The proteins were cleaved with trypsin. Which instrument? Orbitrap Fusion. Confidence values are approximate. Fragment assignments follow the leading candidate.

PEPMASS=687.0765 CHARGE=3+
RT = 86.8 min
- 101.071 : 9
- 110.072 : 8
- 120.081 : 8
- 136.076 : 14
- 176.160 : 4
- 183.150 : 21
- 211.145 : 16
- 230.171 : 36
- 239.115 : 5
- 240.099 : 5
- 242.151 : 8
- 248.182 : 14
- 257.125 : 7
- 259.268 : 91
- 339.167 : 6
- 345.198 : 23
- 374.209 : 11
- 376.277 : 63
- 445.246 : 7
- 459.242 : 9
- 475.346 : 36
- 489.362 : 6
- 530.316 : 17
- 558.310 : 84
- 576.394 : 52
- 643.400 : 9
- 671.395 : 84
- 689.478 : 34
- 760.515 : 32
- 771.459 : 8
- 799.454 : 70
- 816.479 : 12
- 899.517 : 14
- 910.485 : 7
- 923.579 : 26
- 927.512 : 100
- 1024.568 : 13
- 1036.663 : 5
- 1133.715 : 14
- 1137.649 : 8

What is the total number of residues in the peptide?
15 residues long.

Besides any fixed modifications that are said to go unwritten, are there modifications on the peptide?
Yes. Modification list: a TMT 6/10/11-plex tag on the N-terminus and a TMT 6/10/11-plex tag on K15.

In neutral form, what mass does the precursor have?
That works out to 2058.208 Da: (m/z − 1.00728) × 3.

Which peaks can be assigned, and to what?
y1 +K[+229.1629]: 376.277
y2 +V: 475.346
y3 +T: 576.394
y4 +L: 689.478
y5 +A: 760.515
y6 +Y: 923.579
y7 +L: 1036.663
y8 +P: 1133.715
int. PLY: 374.209
int. PLYA: 445.246
imm. Q: 101.071
imm. Y: 136.076
tag ion: 230.171

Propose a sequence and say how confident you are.
[+229.1629]-NGGVLQQPLYALTVK[+229.1629] (prob. 90%)

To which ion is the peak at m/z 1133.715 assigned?
The annotation at m/z 1133.715 is y8, which stands for the last 8 residues (PLYALTVK), charge 1+.

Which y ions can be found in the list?
y1, y2, y3, y4, y5, y6, y7 and y8.

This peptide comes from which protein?
General stress protein Ctc (ctc, P14194), residues 116 to 130.